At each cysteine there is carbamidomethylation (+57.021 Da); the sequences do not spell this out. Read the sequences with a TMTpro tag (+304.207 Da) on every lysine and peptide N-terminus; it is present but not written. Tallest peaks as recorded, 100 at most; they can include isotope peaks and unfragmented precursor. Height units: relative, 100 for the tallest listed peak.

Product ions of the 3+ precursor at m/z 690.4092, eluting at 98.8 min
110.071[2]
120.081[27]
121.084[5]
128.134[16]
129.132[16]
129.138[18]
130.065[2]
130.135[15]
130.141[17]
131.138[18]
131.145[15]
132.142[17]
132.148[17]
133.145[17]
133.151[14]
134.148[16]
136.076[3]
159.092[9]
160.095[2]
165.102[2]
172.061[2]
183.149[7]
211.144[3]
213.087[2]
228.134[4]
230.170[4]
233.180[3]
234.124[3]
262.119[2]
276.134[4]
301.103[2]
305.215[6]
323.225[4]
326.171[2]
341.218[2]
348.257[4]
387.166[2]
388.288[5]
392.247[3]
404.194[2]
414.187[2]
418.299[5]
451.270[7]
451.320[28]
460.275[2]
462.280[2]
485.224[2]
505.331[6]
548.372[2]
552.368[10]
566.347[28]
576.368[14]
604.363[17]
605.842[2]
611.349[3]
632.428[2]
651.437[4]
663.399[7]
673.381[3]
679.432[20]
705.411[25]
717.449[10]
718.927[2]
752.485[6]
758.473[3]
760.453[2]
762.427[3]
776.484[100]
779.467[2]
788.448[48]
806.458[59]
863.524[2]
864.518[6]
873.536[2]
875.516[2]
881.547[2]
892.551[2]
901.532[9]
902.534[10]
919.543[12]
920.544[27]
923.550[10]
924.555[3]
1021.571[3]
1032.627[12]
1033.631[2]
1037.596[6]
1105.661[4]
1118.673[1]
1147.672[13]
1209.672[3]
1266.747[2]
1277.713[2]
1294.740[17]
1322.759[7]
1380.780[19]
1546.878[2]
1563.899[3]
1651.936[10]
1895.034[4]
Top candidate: SLAETLLNFPLDK (confidence 99%)
Calculated mass: 2068.2065 Da
Error: -0.4 ppm
Share of listed intensity explained: 70%
Cleavages seen: 12 of 12
Neutral mass: 2068.206 Da
Annotation:
mz,ion
451.32,y1
566.35,y2
679.43,y3
776.48,y4
923.55,y5
462.28,y5 2+
1037.60,y6
392.25,b1
505.33,b2
576.37,b3
705.41,b4
806.46,b5
919.54,b6
1032.63,b7
758.47,y4-H2O
1546.88,y11-H2O
788.45,b5-H2O
901.53,b6-H2O
548.37,a3
183.15,internal-PL-CO
211.14,internal-PL
228.13,internal-LN
234.12,internal-NF-CO
262.12,internal-NF
326.17,internal-PLD
341.22,internal-LLN
120.08,imm. F
305.22,whole tag
128.13,reporter
129.13,reporter
129.14,reporter
130.14,reporter
130.14,reporter
131.14,reporter
131.15,reporter
132.14,reporter
132.15,reporter
133.15,reporter
133.15,reporter
134.15,reporter
121.08,imm. F isotope
924.56,y5 isotope
1033.63,b7 isotope

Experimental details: Sampled organism(s): Rattus norvegicus. Sample details: material: hippocampus; time: aged (70 weeks old at start); tmt mix: ethanol gavage and water gavage rats; fraction: 15. Protease: trypsin. Mass spectrometer: Q Exactive HF.